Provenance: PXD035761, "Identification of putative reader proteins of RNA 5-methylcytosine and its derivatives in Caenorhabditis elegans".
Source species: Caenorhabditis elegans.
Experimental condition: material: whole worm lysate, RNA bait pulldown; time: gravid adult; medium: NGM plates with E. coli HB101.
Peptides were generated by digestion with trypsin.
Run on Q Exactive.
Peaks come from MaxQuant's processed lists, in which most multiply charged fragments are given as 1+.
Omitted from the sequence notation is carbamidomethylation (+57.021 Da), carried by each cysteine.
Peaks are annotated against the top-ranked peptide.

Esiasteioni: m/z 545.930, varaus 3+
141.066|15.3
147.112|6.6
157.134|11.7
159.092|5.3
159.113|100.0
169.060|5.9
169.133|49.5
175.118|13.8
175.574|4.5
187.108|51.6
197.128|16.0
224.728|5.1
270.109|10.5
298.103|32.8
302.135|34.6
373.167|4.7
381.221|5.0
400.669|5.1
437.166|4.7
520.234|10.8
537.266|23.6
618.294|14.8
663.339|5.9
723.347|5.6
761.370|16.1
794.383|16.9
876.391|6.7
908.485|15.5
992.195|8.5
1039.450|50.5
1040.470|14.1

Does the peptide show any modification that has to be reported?
No, none.

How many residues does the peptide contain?
14 residues long.

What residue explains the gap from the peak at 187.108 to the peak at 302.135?
The step is 115.027; aspartate (D) has residue mass 115.027 and matches it.

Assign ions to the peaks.
  175.118 y1
  761.370 y6
  876.391 y7
  1039.450 y8
  520.234 y8++
  618.294 y10++
  187.108 b2
  302.135 b3
  159.113 a2
  169.133 internal-VP-CO
  197.128 internal-VP

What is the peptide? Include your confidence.
SVDVPVYDFNTHSR
Match confidence: 99%

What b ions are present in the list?
b2 and b3.